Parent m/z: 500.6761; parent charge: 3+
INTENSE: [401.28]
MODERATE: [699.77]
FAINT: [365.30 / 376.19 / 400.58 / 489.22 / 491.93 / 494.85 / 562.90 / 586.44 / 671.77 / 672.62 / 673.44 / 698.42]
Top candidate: [TMT6plex]-VK[TMT6plex]DPLIK[TMT6plex]
How sure: near certain, 99%
Modifications: a TMT 6/10/11-plex tag on the N-terminus, a TMT 6/10/11-plex tag on K2 and a TMT 6/10/11-plex tag on K7
Molecular formula: C62[13C]12H129N12[15N]3O16
Calculated mass: 1499.0055 Da
Mass error: +0.6 ppm
Cleavages seen: 3 of 6
Explained peaks: 376.19 [y1+], 401.28 [b3++], 489.22 [y2+], 699.77 [y4+]

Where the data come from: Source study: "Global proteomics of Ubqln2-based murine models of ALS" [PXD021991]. Species listed for the study: Homo sapiens and Mus musculus. Urea lysis, reduction/alkylation, methanol-chloroform precipitation, LysC/trypsin digestion, TMT10-plex labelling, basic-pH reversed-phase fractionation (12 fractions), nanoLC C18 with SPS-MS3 on an Orbitrap Fusion. Sample details: material: hippocampus; tmt channels: Ubqln2 knockout and wild type littermates mixed; method: TMT10-plex SPS-MS3, Orbitrap Fusion; fraction: 5. Proteins were subjected to digestion with trypsin. Method used for fragmentation: CID. Low-resolution MS/MS; allow 0.5 m/z on fragment masses.